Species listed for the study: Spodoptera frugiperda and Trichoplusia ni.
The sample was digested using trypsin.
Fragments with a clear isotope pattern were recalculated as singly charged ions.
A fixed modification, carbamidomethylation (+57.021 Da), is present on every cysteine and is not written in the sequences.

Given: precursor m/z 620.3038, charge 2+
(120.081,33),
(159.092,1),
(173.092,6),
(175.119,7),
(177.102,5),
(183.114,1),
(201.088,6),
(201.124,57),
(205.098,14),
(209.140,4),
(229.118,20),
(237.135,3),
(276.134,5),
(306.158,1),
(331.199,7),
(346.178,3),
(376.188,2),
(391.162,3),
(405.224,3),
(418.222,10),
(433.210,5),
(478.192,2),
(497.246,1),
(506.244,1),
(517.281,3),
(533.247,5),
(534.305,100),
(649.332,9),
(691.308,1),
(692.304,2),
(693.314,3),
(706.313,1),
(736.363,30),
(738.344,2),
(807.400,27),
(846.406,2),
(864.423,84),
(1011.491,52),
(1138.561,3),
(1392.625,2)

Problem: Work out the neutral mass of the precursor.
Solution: The neutral mass is 1238.593 Da, from (m/z − 1.00728) × 2.

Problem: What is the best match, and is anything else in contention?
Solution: DIFGASDPYVR, 99%

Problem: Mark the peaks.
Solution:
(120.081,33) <immonium F>,
(159.092,1) <none>,
(173.092,6) <none>,
(175.119,7) <y(1)>,
(177.102,5) <internal-FG-28>,
(183.114,1) <none>,
(201.088,6) <none>,
(201.124,57) <a(2)>,
(205.098,14) <internal-FG>,
(209.140,4) <none>,
(229.118,20) <b(2)>,
(237.135,3) <none>,
(276.134,5) <internal-FGA>,
(306.158,1) <none>,
(331.199,7) <none>,
(346.178,3) <none>,
(376.188,2) <b(3)>,
(391.162,3) <none>,
(405.224,3) <none>,
(418.222,10) <none>,
(433.210,5) <b(4)>,
(478.192,2) <none>,
(497.246,1) <y(9)-18(2+)>,
(506.244,1) <y(9)(2+)>,
(517.281,3) <y(4)-17>,
(533.247,5) <none>,
(534.305,100) <y(4)>,
(649.332,9) <y(5)>,
(691.308,1) <none>,
(692.304,2) <none>,
(693.314,3) <none>,
(706.313,1) <b(7)>,
(736.363,30) <y(6)>,
(738.344,2) <none>,
(807.400,27) <y(7)>,
(846.406,2) <y(8)-18>,
(864.423,84) <y(8)>,
(1011.491,52) <y(9)>,
(1138.561,3) <none>,
(1392.625,2) <none>

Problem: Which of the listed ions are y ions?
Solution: y1, y4, y5, y6, y7, y8 and y9.